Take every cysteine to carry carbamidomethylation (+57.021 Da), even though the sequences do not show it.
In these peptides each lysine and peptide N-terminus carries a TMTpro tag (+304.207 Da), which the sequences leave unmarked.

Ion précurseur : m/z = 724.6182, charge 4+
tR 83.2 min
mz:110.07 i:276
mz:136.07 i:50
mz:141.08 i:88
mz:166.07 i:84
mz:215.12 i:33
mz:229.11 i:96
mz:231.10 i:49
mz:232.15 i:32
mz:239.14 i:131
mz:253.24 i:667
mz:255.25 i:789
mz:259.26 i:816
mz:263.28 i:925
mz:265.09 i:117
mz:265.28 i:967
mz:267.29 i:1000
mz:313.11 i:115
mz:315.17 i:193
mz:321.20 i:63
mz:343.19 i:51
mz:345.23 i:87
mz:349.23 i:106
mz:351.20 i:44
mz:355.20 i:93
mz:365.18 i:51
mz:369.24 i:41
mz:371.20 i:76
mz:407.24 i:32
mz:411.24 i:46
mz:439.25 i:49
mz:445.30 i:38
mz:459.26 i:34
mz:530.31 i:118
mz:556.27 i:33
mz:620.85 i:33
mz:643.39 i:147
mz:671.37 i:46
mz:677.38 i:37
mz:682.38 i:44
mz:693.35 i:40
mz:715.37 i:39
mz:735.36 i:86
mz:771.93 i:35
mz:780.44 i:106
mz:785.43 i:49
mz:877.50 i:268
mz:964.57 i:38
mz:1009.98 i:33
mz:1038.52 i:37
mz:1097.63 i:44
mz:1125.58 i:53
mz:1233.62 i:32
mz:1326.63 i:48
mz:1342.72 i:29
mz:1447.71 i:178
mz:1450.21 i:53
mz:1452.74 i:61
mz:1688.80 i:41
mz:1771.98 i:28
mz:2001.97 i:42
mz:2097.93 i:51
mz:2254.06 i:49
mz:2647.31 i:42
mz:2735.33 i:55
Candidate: QMEKDETVSDCSPHIANIGR
Confidence in the match: 0.90
Formula: C108[13C]14H201N31[15N]4O41S2; Calculated mass: 2894.4512 Da; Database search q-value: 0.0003; Order not fixed by the main ion series: Q1-E3, K4-D5, E6-V8, S9-S12, I18-R20
Fragment matches:
mz:110.07 i:276 ann:H immonium
mz:136.07 i:50 ann:none
mz:141.08 i:88 ann:none
mz:166.07 i:84 ann:none
mz:215.12 i:33 ann:y2-NH3
mz:229.11 i:96 ann:none
mz:231.10 i:49 ann:none
mz:232.15 i:32 ann:none
mz:239.14 i:131 ann:none
mz:253.24 i:667 ann:none
mz:255.25 i:789 ann:none
mz:259.26 i:816 ann:none
mz:263.28 i:925 ann:none
mz:265.09 i:117 ann:none
mz:265.28 i:967 ann:none
mz:267.29 i:1000 ann:none
mz:313.11 i:115 ann:none
mz:315.17 i:193 ann:none
mz:321.20 i:63 ann:none
mz:343.19 i:51 ann:none
mz:345.23 i:87 ann:y3
mz:349.23 i:106 ann:none
mz:351.20 i:44 ann:none
mz:355.20 i:93 ann:none
mz:365.18 i:51 ann:none
mz:369.24 i:41 ann:none
mz:371.20 i:76 ann:none
mz:407.24 i:32 ann:none
mz:411.24 i:46 ann:none
mz:439.25 i:49 ann:y8++
mz:445.30 i:38 ann:none
mz:459.26 i:34 ann:y4
mz:530.31 i:118 ann:y5
mz:556.27 i:33 ann:none
mz:620.85 i:33 ann:b5++
mz:643.39 i:147 ann:y6
mz:671.37 i:46 ann:none
mz:677.38 i:37 ann:none
mz:682.38 i:44 ann:none
mz:693.35 i:40 ann:b3
mz:715.37 i:39 ann:none
mz:735.36 i:86 ann:none
mz:771.93 i:35 ann:none
mz:780.44 i:106 ann:y7
mz:785.43 i:49 ann:b8++
mz:877.50 i:268 ann:y8
mz:964.57 i:38 ann:none
mz:1009.98 i:33 ann:b12++
mz:1038.52 i:37 ann:none
mz:1097.63 i:44 ann:none
mz:1125.58 i:53 ann:none
mz:1233.62 i:32 ann:none
mz:1326.63 i:48 ann:y12
mz:1342.72 i:29 ann:none
mz:1447.71 i:178 ann:none
mz:1450.21 i:53 ann:none
mz:1452.74 i:61 ann:b7-H2O
mz:1688.80 i:41 ann:none
mz:1771.98 i:28 ann:none
mz:2001.97 i:42 ann:b12-NH3
mz:2097.93 i:51 ann:none
mz:2254.06 i:49 ann:none
mz:2647.31 i:42 ann:b18-NH3
mz:2735.33 i:55 ann:none

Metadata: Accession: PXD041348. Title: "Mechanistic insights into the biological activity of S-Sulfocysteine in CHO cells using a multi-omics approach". organism=Cricetulus griseus. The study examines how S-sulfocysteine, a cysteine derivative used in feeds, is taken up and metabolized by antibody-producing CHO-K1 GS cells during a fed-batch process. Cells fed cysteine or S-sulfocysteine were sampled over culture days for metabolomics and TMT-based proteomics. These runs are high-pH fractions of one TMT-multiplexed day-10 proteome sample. Sample conditions: run type: fraction series; strain: CHO-K1 GS; material: cells; extract: tryptic peptides, high pH reversed-phase fraction; fraction: fraction 2. The sample was digested using trypsin. Spectra from timsTOF Pro.